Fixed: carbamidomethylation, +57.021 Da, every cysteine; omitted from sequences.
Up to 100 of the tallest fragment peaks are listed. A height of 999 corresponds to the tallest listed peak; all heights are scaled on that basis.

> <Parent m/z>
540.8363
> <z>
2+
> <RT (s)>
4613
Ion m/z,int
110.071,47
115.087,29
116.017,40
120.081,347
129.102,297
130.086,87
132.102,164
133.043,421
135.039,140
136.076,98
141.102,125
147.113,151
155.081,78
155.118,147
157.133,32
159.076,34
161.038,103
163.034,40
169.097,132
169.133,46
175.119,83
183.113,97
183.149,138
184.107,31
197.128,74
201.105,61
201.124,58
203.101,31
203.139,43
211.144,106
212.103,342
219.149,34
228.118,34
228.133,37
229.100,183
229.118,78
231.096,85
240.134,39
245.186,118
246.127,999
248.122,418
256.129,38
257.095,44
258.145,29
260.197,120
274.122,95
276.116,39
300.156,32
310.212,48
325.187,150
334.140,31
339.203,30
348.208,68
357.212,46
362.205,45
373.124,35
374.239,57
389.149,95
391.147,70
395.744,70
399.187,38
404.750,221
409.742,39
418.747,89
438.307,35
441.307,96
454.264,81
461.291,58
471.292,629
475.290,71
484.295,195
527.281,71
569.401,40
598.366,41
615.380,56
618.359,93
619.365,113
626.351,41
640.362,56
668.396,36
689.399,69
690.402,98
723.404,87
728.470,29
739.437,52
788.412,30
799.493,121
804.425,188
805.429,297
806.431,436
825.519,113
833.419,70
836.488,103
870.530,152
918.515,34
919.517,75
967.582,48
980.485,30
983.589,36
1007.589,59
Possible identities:
1) LPATEKPVLL (85%)
Molecular formula: C51H89N11O14
Monoisotopic mass: 1079.6590 Da
Mass error: -0.9 ppm
Explained intensity: 14%
Cleavages seen: 7 of 9
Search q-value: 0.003
Protein match: Hypoxia up-regulated protein 1 (HYOU1, A0A3Q1MJM1)
Location: 925-934
Observed mass: 1079.658 Da
Order taken from the database: T4-E5, P7-V8
Peak identities: y1 = 132.10, a2 = 183.15, b2 = 211.14, y2 = 245.19, b8-H2O(2+) = 409.74, b8(2+) = 418.75, y4 = 441.31, b9(2+) = 475.29, y9(2+) = 484.30, y5 = 569.40, b6 = 640.36, y7 = 799.49, b8 = 836.49, y8 = 870.53, y9 = 967.58

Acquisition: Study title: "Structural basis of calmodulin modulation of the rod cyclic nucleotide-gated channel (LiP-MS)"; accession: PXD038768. In terms of species, the sample is from Bos taurus. Experimental condition: material: rod outer segment membranes. Peptides were generated by digestion with trypsin. Instrument: Orbitrap Exploris 480 (fragmentation by HCD).